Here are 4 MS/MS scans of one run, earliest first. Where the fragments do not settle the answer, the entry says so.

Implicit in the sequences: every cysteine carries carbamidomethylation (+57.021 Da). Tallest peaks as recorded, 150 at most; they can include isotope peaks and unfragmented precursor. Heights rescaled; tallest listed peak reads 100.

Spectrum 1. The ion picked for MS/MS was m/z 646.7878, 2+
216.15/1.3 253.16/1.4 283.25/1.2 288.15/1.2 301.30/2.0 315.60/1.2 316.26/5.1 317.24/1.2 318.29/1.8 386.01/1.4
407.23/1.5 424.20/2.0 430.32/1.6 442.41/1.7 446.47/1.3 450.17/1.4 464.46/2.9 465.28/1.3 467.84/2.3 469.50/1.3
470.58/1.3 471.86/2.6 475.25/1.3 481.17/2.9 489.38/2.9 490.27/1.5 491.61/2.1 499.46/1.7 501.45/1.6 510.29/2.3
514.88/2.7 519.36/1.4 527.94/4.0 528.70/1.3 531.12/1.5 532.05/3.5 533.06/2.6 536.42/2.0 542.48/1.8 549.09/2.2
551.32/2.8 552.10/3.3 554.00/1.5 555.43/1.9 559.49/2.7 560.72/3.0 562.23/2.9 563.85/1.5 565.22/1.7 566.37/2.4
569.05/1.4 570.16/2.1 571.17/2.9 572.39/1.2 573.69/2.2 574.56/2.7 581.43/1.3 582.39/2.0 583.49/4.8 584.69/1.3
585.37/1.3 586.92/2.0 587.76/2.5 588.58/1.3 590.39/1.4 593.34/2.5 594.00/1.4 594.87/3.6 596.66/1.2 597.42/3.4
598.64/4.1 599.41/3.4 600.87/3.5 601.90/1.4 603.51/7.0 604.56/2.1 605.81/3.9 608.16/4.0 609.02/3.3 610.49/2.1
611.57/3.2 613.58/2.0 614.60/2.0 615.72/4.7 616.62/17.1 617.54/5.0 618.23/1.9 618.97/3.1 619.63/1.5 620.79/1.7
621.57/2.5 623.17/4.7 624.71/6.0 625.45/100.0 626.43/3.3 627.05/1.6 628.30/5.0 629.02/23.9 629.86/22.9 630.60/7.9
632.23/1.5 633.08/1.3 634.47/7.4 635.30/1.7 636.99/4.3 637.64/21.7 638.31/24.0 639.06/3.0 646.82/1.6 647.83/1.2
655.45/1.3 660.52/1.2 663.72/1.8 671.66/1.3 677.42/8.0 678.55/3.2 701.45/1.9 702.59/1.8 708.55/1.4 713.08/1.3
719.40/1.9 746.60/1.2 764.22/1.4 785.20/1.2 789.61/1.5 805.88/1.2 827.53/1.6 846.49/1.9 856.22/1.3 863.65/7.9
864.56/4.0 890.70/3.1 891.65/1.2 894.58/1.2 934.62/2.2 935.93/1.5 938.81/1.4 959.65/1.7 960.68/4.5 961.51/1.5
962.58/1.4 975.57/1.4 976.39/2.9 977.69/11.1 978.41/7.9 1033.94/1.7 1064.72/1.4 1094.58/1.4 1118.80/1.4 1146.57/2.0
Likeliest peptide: WENGECAQK[+43.0058]K
Probability: 0.80
Other candidates: WENGECAQKK[+43.0058] 0.10
Localization is not certain.
Assigned peaks (first sequence):
m/z 863.65: y7+
m/z 977.69: y8+
m/z 316.26: b2+
m/z 616.62: b5+
m/z 960.68: y8-NH3+
m/z 637.64: precursor-H2O++
m/z 617.54: b5+ M+1
m/z 864.56: y7+ M+1
m/z 961.51: y8-NH3+ M+1

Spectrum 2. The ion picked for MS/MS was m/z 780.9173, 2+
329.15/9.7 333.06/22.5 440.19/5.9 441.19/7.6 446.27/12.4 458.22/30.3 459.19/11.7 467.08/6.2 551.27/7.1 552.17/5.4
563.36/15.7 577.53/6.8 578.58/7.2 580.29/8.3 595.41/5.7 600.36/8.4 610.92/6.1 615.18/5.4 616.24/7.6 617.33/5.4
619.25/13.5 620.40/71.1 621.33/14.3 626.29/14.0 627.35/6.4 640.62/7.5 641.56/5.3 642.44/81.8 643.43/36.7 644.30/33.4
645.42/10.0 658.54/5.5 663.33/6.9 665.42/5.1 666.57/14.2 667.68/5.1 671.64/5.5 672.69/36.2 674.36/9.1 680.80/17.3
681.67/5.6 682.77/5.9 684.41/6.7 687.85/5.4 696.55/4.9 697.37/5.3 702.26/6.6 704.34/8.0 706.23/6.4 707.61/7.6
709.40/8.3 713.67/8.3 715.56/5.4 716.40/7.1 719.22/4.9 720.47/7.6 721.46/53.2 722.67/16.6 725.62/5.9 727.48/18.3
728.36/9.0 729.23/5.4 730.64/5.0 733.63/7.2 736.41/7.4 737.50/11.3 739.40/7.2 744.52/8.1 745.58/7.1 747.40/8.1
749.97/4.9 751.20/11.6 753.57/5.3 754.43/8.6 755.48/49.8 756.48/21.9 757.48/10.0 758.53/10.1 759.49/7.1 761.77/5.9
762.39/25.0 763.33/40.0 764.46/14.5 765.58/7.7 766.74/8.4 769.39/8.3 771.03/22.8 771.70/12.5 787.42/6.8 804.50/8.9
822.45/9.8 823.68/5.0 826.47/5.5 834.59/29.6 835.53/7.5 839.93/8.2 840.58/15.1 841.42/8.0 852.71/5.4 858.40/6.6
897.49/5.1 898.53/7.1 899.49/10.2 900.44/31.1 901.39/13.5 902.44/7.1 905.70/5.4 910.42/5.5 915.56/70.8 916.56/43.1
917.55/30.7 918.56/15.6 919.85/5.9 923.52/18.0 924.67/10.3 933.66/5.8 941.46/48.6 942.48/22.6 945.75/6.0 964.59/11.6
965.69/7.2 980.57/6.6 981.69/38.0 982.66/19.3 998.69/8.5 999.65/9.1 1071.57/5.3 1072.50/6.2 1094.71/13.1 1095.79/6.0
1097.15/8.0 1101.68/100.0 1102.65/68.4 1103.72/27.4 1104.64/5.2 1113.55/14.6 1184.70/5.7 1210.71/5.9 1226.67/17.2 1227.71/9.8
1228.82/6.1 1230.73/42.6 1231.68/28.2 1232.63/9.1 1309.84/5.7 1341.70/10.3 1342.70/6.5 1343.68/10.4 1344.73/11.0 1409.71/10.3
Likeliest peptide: DTSYLFITGPDVVK[+6.0201]
Probability: 0.99
Modifications: a heavy SILAC label on K14
Assigned peaks:
m/z 563.36: y5+
m/z 620.40: y6+
m/z 721.46: y7+
m/z 834.59: y8+
m/z 981.69: y9+
m/z 1094.71: y10+
m/z 1344.73: y12+
m/z 580.29: b5+
m/z 727.48: b6+
m/z 840.58: b7+
m/z 941.46: b8+
m/z 1210.71: b11+
m/z 964.59: y9-NH3+
m/z 709.40: b6-H2O+
m/z 822.45: b7-H2O+
m/z 923.52: b8-H2O+
m/z 980.57: b9-H2O+
m/z 621.33: y6+ M+1
m/z 728.36: b6+ M+1
m/z 835.53: y8+ M+1
m/z 841.42: b7+ M+1
m/z 924.67: b8-H2O+ M+1
m/z 942.48: b8+ M+1
m/z 965.69: y9-NH3+ M+1
m/z 982.66: y9+ M+1
m/z 1095.79: y10+ M+1

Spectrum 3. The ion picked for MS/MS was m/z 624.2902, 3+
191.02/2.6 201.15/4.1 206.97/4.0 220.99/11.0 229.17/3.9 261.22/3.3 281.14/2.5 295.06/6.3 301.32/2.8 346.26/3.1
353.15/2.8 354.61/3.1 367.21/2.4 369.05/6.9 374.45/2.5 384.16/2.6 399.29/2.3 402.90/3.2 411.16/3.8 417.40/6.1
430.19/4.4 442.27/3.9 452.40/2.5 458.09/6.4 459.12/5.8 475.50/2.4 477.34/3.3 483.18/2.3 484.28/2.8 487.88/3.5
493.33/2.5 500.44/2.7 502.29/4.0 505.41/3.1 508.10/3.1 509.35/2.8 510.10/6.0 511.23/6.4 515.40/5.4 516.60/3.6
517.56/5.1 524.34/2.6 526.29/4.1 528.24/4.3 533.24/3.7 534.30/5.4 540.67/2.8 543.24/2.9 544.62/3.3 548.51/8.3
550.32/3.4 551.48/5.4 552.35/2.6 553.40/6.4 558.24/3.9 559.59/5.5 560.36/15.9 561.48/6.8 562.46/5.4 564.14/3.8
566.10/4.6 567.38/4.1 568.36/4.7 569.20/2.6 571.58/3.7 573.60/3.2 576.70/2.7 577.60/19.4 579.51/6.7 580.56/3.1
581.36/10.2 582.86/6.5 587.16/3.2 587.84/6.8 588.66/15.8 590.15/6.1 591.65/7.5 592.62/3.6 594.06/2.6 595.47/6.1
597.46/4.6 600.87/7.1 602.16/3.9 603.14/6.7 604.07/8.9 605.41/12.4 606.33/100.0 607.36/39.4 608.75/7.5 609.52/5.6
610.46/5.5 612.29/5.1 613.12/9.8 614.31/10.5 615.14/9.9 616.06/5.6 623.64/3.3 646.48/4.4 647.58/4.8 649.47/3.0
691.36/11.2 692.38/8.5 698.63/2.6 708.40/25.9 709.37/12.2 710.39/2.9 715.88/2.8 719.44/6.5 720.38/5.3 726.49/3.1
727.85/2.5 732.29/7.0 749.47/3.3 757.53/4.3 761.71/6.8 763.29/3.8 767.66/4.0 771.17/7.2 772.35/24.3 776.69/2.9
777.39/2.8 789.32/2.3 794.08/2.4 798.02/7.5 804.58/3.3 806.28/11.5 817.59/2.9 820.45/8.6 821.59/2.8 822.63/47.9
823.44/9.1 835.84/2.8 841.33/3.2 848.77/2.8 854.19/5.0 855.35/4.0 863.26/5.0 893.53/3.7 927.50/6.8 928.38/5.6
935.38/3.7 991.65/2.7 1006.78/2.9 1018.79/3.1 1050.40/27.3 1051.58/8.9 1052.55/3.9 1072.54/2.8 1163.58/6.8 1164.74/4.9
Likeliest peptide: FLDDDLTDDIMCVK[+43.0058]K
Probability: 0.90
Modifications: carbamylation on K14
Assigned peaks:
m/z 417.40: y3+
m/z 708.40: y5+
m/z 806.28: y13++
m/z 261.22: b2+
m/z 606.33: b5+
m/z 719.44: b6+
m/z 820.45: b7+
m/z 935.38: b8+
m/z 1050.40: b9+
m/z 1163.58: b10+
m/z 560.36: y4-NH3+
m/z 561.48: y4-NH3+ M+1
m/z 607.36: b5+ M+1
m/z 709.37: y5+ M+1
m/z 1164.74: b10+ M+1

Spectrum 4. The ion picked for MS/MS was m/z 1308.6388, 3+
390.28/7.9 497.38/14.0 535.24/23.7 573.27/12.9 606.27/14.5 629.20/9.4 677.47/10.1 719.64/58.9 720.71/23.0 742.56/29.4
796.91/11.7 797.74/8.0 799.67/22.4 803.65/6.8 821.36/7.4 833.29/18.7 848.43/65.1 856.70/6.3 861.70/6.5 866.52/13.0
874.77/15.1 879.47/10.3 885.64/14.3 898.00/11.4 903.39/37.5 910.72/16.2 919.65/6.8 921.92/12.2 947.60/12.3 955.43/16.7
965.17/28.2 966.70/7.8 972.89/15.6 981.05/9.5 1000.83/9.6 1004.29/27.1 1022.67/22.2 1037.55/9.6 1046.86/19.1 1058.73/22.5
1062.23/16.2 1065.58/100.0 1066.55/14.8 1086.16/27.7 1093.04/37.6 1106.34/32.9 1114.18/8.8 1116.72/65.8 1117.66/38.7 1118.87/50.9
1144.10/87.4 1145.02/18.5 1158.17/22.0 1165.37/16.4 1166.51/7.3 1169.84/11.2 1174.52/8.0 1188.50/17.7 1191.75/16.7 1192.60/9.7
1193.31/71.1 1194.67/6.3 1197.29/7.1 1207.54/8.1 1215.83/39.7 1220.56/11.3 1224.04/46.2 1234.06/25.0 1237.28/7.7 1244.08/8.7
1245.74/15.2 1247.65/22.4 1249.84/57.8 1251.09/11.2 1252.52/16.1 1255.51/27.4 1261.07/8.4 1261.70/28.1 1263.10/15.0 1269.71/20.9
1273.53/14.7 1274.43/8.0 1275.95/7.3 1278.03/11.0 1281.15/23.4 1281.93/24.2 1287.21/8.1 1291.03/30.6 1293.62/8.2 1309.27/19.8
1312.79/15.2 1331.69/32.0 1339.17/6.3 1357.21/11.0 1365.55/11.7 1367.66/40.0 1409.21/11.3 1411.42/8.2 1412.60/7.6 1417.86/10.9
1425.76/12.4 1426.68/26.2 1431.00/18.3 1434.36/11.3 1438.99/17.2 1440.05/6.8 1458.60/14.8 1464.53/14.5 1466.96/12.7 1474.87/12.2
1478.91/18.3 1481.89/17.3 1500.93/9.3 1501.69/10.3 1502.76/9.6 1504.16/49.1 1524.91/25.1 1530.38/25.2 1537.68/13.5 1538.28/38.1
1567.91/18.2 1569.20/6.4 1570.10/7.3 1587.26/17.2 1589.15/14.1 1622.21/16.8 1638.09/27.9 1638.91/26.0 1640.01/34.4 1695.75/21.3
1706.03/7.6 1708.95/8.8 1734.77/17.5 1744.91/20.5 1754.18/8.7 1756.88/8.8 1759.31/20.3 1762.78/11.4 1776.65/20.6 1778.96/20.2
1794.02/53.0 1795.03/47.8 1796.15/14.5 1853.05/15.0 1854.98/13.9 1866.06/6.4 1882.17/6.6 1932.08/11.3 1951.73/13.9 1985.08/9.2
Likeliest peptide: ALCGFTEAAAQAAYLVGVSDPN[+0.9840]SQAGQQGLVEPTQFAR
Probability: 0.55
Other candidates: ALCGFTEAAAQAAYLVGVSDPNSQ[+0.9840]AGQQGLVEPTQFAR 0.20
Localization is not certain.
Assigned peaks (first sequence):
m/z 719.64: y6+
m/z 848.43: y7+
m/z 947.60: y8+
m/z 1245.74: y11+
m/z 1501.69: y14+
m/z 965.17: y18++
m/z 1022.67: y19++
m/z 1144.10: y22++
m/z 1331.69: y25++
m/z 1367.66: y26++
m/z 1466.96: y28++
m/z 390.28: b7++
m/z 1191.75: b12+
m/z 1425.76: b14+
m/z 1794.02: b18+
m/z 1247.65: b25++
m/z 1275.95: b26++
m/z 903.39: b9-H2O+
m/z 1174.52: b12-NH3+
m/z 720.71: y6+ M+1
m/z 1192.60: b12+ M+1
m/z 1502.76: y14+ M+1
m/z 1795.03: b18+ M+1

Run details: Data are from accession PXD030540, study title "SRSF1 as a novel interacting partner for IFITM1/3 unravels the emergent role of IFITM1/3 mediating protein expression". organism=Homo sapiens. The proteins underwent trypsin digestion. Peptides were fragmented with CID and the spectra were recorded on LTQ Orbitrap Elite. The fragment scans are low resolution (about ±0.5 m/z).